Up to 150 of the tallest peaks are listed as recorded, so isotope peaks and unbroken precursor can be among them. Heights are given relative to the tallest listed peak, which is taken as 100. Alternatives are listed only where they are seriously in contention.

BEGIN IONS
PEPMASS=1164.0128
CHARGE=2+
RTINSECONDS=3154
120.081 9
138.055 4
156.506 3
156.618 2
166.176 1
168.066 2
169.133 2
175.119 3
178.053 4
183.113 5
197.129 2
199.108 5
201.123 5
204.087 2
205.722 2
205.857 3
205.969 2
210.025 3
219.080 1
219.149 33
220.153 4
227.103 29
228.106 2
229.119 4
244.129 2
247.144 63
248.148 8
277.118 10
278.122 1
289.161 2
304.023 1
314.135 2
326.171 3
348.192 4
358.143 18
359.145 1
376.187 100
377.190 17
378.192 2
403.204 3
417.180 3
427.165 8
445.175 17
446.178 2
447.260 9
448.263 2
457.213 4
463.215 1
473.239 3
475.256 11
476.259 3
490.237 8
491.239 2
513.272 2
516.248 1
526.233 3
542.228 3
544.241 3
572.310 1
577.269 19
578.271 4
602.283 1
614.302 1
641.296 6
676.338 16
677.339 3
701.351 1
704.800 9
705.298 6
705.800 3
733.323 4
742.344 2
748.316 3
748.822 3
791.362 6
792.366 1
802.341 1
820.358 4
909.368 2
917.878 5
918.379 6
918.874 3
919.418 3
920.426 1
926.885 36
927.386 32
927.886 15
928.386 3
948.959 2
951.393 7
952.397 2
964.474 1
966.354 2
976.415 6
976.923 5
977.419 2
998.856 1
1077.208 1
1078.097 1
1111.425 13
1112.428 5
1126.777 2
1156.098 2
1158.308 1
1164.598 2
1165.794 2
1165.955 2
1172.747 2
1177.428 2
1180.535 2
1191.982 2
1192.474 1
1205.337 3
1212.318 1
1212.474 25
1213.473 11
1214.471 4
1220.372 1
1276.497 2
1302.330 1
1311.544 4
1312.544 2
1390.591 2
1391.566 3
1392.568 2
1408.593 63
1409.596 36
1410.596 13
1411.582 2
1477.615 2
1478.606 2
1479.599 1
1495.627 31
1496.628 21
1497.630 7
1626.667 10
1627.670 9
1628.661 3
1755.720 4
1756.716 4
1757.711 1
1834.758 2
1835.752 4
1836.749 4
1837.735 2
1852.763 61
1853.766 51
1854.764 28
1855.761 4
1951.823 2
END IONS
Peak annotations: 175.119: y1 +R | 289.161: y2 +N | 403.204: y3 +N | 490.237: y4 +S | 577.269: y5 +S | 676.338: y6 +V | 791.362: y7 +D | 951.393: y8 +C[Carbamidomethyl] | 1111.425: y9 +C[Carbamidomethyl] | 1212.474: y10 +T | 1311.544: y11 +V | 1408.593: y12 +P | 704.800: y12^2 | 1495.627: y13 +S | 748.316: y13^2 | 1626.667: y14 +M | 1755.720: y15 +E | 1852.763: y16 +P | 926.885: y16^2 | 1951.823: y17 +V | 976.415: y17^2 | 247.144: b2 +VF | 376.187: b3 +E | 475.256: b4 +V | 572.310: b5 +P | 701.351: b6 +E | 919.418: b8 +MS | 1390.591: y12-H2O | 1391.566: y12-NH3 | 1477.615: y13-H2O | 1834.758: y16-H2O | 917.878: y16-H2O^2 | 219.149: a2 | 348.192: a3 | 447.260: a4 | 169.133: internal VP-CO | 183.113: internal VT-H2O | 197.129: internal VP | 199.108: internal PE-CO | 201.123: internal VT | 219.080: internal MS | 227.103: internal PE | 229.119: internal EV | 277.118: internal FE | 326.171: internal EVP | 358.143: internal PEM | 445.175: internal PEMS | 457.213: internal VPEM | 473.239: internal FEVP | 542.228: internal PEMSP | 641.296: internal PEMSPV | 120.081: Imm-F | 220.153: a2 M+1 | 228.106: internal PE M+1 | 248.148: b2 M+1 | 278.122: internal FE M+1 | 359.145: internal PEM M+1 | 377.190: b3 M+1 | 378.192: b3 M+2 | 446.178: internal PEMS M+1 | 448.263: a4 M+1 | 476.259: b4 M+1 | 491.239: y4 M+1 | 578.271: y5 M+1 | 677.339: y6 M+1 | 705.298: y12^2 M+1 | 705.800: y12^2 M+2 | 748.822: y13^2 M+1 | 792.366: y7 M+1 | 918.379: y16-H2O^2 M+1 | 918.874: y16-H2O^2 M+2 | 920.426: b8 M+1 | 927.386: y16^2 M+1 | 927.886: y16^2 M+2 | 928.386: y16^2 M+3 | 952.397: y8 M+1 | 976.923: y17^2 M+1 | 977.419: y17^2 M+2 | 1112.428: y9 M+1 | 1213.473: y10 M+1 | 1214.471: y10 M+2 | 1312.544: y11 M+1 | 1392.568: y12-NH3 M+1 | 1409.596: y12 M+1 | 1410.596: y12 M+2 | 1478.606: y13-H2O M+1 | 1479.599: y13-H2O M+2 | 1496.628: y13 M+1 | 1497.630: y13 M+2 | 1627.670: y14 M+1 | 1628.661: y14 M+2 | 1756.716: y15 M+1 | 1757.711: y15 M+2 | 1835.752: y16-H2O M+1 | 1836.749: y16-H2O M+2 | 1853.766: y16 M+1 | 1854.764: y16 M+2 | 1855.761: y16 M+3
Proposed sequence: VFEVPEMSPVTC[Carbamidomethyl]C[Carbamidomethyl]DVSSNNR [0.99]
Chemical formula: C95H151N27O35S3 | Monoisotopic mass: 2326.0028 Da | Intensity explained: 90% | Backbone bonds with an ion: 18 of 19 | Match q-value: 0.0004 | Protein's organism: Homo sapiens | Measured neutral mass: 2326.011 Da

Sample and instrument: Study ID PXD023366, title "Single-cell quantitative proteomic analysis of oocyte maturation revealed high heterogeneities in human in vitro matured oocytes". Species: Homo sapiens. The sample: material: oocyte (single cell); time: metaphase II; treatment: in vivo maturation. Proteolytic enzyme: trypsin. MS/MS on Q Exactive HF, fragmentation by HCD.